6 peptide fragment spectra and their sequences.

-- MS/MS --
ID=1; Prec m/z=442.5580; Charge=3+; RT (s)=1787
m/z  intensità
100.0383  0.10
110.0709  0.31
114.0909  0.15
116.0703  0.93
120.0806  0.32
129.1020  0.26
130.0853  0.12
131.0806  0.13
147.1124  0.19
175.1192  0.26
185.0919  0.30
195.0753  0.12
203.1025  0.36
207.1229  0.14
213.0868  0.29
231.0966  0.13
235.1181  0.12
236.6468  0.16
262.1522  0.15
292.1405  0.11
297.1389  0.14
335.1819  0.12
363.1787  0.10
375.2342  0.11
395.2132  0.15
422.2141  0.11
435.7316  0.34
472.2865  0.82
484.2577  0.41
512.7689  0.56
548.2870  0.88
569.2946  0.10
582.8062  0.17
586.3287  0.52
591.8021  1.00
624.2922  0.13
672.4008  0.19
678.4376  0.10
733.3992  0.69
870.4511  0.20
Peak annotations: {"imm. H": 110.0709, "a1": 116.0703, "imm. F": 120.0806, "y1": 175.1192, "a2": 203.1025, "internal-PH-CO": 207.1229, "b2-H2O": 213.0868, "b2": 231.0966, "internal-PH": 235.1181, "y4++": 236.6468, "y2": 262.1522, "internal-GPH": 292.1405, "b6++": 297.1389, "internal-AGPH": 363.1787, "y3": 375.2342, "y7++": 435.7316, "y4": 472.2865, "y8++": 484.2577, "y9++": 512.7689, "y10++": 548.2870, "y5": 586.3287, "y11++": 591.8021, "y6": 733.3992, "y7": 870.4511}
Assignment: (ac)-TSAGPHFNPLSR
Estimated confidence: 99%
Competing matches: -
Protein's organism: Homo sapiens
Observed mass: 1324.652 Da
Stretches of unproven order: none

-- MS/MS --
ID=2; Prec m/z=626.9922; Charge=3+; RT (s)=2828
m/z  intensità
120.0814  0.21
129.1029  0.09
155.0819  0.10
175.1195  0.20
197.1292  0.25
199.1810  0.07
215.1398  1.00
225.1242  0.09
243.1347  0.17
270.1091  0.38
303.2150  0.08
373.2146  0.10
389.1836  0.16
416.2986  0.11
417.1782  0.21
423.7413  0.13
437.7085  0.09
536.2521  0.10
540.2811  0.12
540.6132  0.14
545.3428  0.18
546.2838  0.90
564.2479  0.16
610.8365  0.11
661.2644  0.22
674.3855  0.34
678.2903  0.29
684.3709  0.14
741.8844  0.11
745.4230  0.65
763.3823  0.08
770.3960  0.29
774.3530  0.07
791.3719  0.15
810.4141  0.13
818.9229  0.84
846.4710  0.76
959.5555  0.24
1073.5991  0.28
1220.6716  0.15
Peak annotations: {"imm. F": 120.0814, "internal-PG": 155.0819, "y1": 175.1195, "a2": 215.1398, "b2-H2O": 225.1242, "b2": 243.1347, "internal-PGD": 270.1091, "y2": 303.2150, "y6++": 373.2146, "y3": 416.2986, "internal-PGDF": 417.1782, "y7++": 423.7413, "y4": 545.3428, "y14+++": 546.2838, "internal-PGDFF": 564.2479, "y10++": 610.8365, "y5": 674.3855, "internal-PGDFFN": 678.2903, "y11++": 684.3709, "y12++": 741.8844, "y6": 745.4230, "y13++": 770.3960, "y14-NH3++": 810.4141, "y14++": 818.9229, "y7": 846.4710, "y8": 959.5555, "y9": 1073.5991, "y10": 1220.6716}
Assignment: ELPGDFFNLTAEEIKR
Estimated confidence: 99%
Competing matches: -
Protein's organism: Homo sapiens
Observed mass: 1877.955 Da
Stretches of unproven order: E1-L2

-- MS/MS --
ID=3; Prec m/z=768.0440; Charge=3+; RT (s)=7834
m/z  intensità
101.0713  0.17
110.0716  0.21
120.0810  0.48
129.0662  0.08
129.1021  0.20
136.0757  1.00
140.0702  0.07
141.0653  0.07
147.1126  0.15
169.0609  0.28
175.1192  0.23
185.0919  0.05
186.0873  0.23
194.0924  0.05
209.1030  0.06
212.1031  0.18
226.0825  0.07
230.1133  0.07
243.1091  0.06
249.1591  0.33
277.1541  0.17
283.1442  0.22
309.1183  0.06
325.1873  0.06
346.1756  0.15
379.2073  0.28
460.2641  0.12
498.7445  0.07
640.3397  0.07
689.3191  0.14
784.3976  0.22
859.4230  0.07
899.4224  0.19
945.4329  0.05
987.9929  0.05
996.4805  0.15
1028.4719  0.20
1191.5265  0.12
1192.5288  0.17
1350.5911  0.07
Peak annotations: {"a1": 101.0713, "imm. F": 120.0810, "imm. Y": 136.0757, "y1": 175.1192, "internal-GQ": 186.0873, "internal-GQG": 243.1091, "internal-YL-CO": 249.1591, "internal-YL": 277.1541, "y3": 379.2073, "y6": 784.3976, "y7": 899.4224, "y8": 1028.4719, "y9": 1191.5265, "y9 isotope": 1192.5288}
Assignment: QAVAKNRGQGTYEDYLEGFR
Estimated confidence: 90%
Competing matches: -
Protein's organism: Homo sapiens
Observed mass: 2301.110 Da
Stretches of unproven order: Q1-T11, Y15-E17, G18-F19

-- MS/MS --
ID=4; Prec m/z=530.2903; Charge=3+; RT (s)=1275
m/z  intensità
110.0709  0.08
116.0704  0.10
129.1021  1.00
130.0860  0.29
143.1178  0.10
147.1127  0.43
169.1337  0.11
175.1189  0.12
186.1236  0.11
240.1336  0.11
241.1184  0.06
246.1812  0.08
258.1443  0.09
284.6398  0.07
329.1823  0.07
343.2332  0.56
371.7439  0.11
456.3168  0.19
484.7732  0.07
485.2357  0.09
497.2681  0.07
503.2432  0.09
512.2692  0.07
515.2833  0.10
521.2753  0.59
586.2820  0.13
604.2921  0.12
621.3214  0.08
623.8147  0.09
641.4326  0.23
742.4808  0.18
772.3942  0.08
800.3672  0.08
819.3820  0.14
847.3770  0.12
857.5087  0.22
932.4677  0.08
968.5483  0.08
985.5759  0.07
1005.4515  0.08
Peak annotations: {"y1-H2O": 129.1021, "y1-NH3": 130.0860, "y1": 147.1127, "internal-GK": 186.1236, "b2-H2O": 240.1336, "b2-NH3": 241.1184, "y2": 246.1812, "b2": 258.1443, "b3": 329.1823, "y3": 343.2332, "y7++": 371.7439, "y4": 456.3168, "y9-NH3++": 484.7732, "b5-H2O": 485.2357, "b5": 503.2432, "b6-H2O": 586.2820, "b6": 604.2921, "b12++": 623.8147, "y6": 641.4326, "y7": 742.4808, "a8": 819.3820, "b8": 847.3770, "y8": 857.5087, "y9-NH3": 968.5483, "b10": 1005.4515}
Assignment: KEASSTQDTGKLPVK
Estimated confidence: 99%
Competing matches: -
Protein's organism: Homo sapiens
Observed mass: 1587.849 Da
Stretches of unproven order: K1-E2

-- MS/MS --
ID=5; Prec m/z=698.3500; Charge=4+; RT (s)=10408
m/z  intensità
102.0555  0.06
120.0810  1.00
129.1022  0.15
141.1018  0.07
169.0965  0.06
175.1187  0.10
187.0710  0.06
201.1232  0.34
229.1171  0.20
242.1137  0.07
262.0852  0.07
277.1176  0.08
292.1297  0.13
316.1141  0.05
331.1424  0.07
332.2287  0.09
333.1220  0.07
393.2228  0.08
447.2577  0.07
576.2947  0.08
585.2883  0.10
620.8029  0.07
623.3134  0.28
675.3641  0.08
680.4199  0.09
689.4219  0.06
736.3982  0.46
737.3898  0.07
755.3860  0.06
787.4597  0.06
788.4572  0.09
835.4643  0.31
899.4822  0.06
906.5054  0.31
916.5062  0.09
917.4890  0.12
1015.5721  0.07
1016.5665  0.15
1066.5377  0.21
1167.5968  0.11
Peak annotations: {"imm. E": 102.0555, "imm. F": 120.0810, "y1": 175.1187, "internal-DL-CO": 201.1232, "internal-DL": 229.1171, "internal-TC(cam)": 262.0852, "internal-EF": 277.1176, "internal-C(cam)AV": 331.1424, "internal-TC(cam)A": 333.1220, "y3": 393.2228, "y5": 623.3134, "y6": 736.3982, "y7": 835.4643, "y8": 906.5054, "y9": 1066.5377, "y10": 1167.5968}
Assignment: VFYNPVQEFNRDLTC(cam)AVITEFAR isolated at M+1
Estimated confidence: 90%
Competing matches: -
Protein's organism: Homo sapiens
Observed mass: 2789.371 Da (M+1 peak)
Stretches of unproven order: V1-L13, T19-E20, F21-A22

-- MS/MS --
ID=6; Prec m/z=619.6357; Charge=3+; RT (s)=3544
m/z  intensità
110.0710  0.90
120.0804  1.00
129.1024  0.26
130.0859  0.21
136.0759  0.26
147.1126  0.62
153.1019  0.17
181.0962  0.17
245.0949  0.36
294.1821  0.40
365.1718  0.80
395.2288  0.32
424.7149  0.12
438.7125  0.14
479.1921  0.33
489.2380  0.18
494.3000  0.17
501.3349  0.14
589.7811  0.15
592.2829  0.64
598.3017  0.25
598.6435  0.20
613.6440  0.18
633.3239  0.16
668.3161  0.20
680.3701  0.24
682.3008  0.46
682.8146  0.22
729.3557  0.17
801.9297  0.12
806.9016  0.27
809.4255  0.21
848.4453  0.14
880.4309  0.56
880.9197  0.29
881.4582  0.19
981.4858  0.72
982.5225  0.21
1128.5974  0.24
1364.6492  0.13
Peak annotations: {"imm. H": 110.0710, "imm. F": 120.0804, "y1-H2O": 129.1024, "y1-NH3": 130.0859, "imm. Y": 136.0759, "y1": 147.1126, "b2-CH4SO": 181.0962, "b2": 245.0949, "y2": 294.1821, "b6++": 365.1718, "y3": 395.2288, "b7++": 438.7125, "b4": 479.1921, "b8++": 489.2380, "y4": 494.3000, "b5": 592.2829, "p-CH4SO+++": 598.3017, "y11++": 633.3239, "y6": 680.3701, "b12++": 682.3008, "y14++": 806.9016, "y8": 880.4309, "y9": 981.4858}
Assignment: PM(ox)AYIHFTAEGEVTFK
Estimated confidence: 99%
Competing matches: -
Protein's organism: Homo sapiens
Observed mass: 1855.885 Da
Stretches of unproven order: P1-M2, A3-Y4, A9-E10, G11-E12

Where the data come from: The sample was prepared from Homo sapiens. Spectra were acquired by HCD fragmentation.